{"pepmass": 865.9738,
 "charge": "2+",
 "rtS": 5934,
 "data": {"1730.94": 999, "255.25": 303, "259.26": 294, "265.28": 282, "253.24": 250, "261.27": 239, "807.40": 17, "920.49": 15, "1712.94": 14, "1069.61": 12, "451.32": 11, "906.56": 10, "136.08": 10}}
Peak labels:
* 451.32 = y1 +K[+304.2071]
* 807.40 = b5
* 920.49 = b6 +L
* 1730.94 = precursor
Assignment: [+304.2071]-AC[+57.0215]AEALC[+57.0215]SLK[+304.2071] - 90%
PTMs: a TMTpro tag on the N-terminus, carbamidomethylation on C2, carbamidomethylation on C7 and a TMTpro tag on K10 | Error: -1.2 ppm | Matched intensity: 42% | Backbone bonds with an ion: 3 of 9 | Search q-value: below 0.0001 | Protein match: Protein ZNRD2 (Znrd2, G3IGT5) | Measured neutral mass: 1729.933 Da

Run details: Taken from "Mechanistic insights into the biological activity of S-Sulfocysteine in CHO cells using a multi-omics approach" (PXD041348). Derived from Cricetulus griseus. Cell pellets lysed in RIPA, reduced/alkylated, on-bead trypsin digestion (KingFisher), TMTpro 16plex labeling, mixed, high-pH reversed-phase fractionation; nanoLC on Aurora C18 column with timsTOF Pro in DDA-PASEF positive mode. Experimental condition: run type: fraction series; strain: CHO-K1 GS; material: cells; extract: tryptic peptides, high pH reversed-phase fraction; fraction: fraction 3. Peptides were produced with trypsin as the protease. Acquired on timsTOF Pro.